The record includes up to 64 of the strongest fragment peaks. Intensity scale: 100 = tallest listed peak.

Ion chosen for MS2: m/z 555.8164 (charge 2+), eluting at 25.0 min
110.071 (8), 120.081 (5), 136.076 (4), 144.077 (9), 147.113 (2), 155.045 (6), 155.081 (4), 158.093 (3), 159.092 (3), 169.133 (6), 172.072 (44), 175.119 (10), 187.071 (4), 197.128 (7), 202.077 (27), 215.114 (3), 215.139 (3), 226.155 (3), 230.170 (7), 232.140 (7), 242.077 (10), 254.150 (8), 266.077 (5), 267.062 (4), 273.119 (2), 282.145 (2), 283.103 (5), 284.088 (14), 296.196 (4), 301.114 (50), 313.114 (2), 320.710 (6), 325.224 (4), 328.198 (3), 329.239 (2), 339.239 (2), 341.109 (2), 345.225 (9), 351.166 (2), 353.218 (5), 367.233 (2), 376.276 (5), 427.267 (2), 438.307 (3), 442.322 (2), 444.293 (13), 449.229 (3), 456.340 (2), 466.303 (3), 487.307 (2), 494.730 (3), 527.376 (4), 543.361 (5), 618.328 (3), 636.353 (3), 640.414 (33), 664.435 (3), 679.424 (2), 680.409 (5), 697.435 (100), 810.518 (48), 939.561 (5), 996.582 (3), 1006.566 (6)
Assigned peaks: 175.119 y1+ +R; 232.140 y2+ +G; 345.225 y3+ +L; 444.293 y4+ +V; 543.361 y5+ +V; 640.414 y6+ +P; 320.710 y6++; 697.435 y7+ +G; 810.518 y8+ +I; 939.561 y9+ +E; 996.582 y10+ +G; 172.072 b2+ +NG; 301.114 b3+ +E; 158.093 y1-NH3+; 215.114 y2-NH3+; 328.198 y3-NH3+; 427.267 y4-NH3+; 680.409 y7-NH3+; 155.045 b2-NH3+; 283.103 b3-H2O+; 284.088 b3-NH3+; 144.077 a2+; 273.119 a3+; 155.081 internal GP; 169.133 internal PV-CO; 187.071 internal GE; 197.128 internal PV; 254.150 internal GPV; 296.196 internal PVV; 353.218 internal GPVV; 367.233 internal IGPV; 466.303 internal PVVLG
Likeliest peptide: NGEIGPVVLGR
Estimated confidence: confident, 99%
Other contenders: none found
Mods: none
Chemical formula: C48H83N15O15
Error: -1.0 ppm
Explained intensity: 76%
Backbone bonds with an ion: 10 of 10
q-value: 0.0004
Precursor neutral mass: 1109.618 Da
Residues whose order the peaks leave open: none

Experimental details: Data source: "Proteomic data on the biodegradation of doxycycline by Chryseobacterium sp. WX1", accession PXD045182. Species sampled: Chryseobacterium sp. P567. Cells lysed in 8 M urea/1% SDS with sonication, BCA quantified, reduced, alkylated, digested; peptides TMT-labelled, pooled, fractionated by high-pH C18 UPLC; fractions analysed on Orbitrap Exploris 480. Sample details: strain: WX1; material: cells; time: 24 h; medium: doxycycline degradation medium. The protease used was trypsin. The measurements used Orbitrap Exploris 480 as the mass spectrometer and HCD for fragmentation.